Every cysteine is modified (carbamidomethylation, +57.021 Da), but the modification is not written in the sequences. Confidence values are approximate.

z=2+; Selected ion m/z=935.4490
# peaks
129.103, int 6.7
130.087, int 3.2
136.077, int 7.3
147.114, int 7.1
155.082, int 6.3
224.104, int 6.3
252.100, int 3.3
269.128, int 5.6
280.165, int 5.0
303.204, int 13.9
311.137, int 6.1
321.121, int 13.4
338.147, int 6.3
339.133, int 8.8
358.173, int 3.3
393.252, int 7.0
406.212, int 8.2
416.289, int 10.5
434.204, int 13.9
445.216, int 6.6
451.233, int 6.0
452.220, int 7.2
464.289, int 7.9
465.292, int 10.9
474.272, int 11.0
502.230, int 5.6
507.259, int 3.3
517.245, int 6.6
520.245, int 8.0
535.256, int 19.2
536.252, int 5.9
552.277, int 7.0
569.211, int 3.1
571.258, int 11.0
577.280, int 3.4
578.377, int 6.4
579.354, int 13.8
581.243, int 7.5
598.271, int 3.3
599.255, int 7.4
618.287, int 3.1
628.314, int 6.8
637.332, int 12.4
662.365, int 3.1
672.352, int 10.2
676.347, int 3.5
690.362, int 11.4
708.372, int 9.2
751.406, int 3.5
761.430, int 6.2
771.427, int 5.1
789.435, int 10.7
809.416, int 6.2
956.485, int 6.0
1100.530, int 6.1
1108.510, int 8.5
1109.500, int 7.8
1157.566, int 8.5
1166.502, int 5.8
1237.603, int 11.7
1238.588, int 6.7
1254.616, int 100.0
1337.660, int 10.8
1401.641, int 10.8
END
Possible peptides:
1. NGPSLM[Oxidation]PGGSFTAYNNVK (prob. 99%)
Modifications: oxidation on M6
Precursor mass error: +5.7 ppm
Matched intensity: 49%
Stretches of unproven order: N1-P3, S4-L5, G9-S10, N15-V17
Peak annotations: 147.11 y1, 474.27 y4, 637.33 y5, 708.37 y6, 809.42 y7, 956.49 y8, 1100.53 y10, 1157.57 y11, 1254.62 y12, 1401.64 y13, 269.13 b3, 129.10 y1-H2O, 130.09 y1-NH3, 1237.60 y12-NH3, 1337.66 y13-CH4SO, 252.10 b3-NH3, 338.15 b4-H2O, 339.13 b4-NH3, 451.23 b5-H2O, 452.22 b5-NH3, 552.28 b6-CH4SO, 598.27 b6-H2O, 599.26 b6-NH3, 155.08 internal-GP, 445.22 internal-PSLM[Oxidation], 136.08 imm. Y

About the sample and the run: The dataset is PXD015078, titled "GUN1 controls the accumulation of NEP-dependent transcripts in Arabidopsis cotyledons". The sample comes from Arabidopsis thaliana. Conditions of this sample: strain: Col-0; genotype: wild type; material: seedlings (cotyledons); treatment: none (no lincomycin); time: 6 days after sowing; extract: soluble protein fraction. The protease used was trypsin. Mass spectrometer used: Q Exactive.